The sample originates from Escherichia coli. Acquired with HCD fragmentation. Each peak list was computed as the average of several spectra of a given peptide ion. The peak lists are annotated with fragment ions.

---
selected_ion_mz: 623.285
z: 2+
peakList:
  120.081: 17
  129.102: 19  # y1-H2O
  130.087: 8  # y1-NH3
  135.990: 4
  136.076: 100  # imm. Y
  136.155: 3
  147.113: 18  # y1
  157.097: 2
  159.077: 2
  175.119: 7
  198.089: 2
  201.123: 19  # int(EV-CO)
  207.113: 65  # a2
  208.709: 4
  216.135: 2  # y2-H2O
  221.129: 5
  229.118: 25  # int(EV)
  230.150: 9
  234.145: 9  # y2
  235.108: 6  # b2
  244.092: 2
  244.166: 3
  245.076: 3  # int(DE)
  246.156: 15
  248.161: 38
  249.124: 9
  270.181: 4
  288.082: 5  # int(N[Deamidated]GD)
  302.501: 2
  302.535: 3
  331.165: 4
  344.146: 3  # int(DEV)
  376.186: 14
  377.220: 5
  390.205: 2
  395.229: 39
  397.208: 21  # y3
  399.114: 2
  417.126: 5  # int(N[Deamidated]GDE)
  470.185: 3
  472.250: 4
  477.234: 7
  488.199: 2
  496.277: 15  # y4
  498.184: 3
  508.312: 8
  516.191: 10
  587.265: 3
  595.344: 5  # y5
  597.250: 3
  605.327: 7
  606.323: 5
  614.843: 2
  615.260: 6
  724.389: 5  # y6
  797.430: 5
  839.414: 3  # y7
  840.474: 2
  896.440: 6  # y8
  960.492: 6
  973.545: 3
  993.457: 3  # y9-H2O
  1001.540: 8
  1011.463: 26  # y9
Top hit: AYN[Deamidated]GDEVVYSK
Posterior probability: 99%
Next best: none found
PTMs: deamidation on N3
Molecular formula: C55H80N12O21
Calculated monoisotopic mass: 1244.5561 Da
Explained intensity: 57%
Source protein: L-serine dehydratase 1 (sdaA, P16095)
Residues: 131-141